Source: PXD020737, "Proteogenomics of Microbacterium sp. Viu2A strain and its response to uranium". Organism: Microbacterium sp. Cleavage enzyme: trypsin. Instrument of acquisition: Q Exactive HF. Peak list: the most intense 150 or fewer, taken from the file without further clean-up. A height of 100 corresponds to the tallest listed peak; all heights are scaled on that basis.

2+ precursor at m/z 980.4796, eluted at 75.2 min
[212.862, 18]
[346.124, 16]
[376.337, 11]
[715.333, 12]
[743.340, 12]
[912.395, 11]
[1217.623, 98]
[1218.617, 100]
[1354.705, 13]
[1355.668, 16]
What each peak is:
| m/z | ion |
|---|---|
| 346.12 | b3 |
| 743.34 | b6 |
| 1217.62 | y11 |
| 1218.62 | y11+i |
Interpretation: SEEFLHPTPVGEDTFVR (tentative)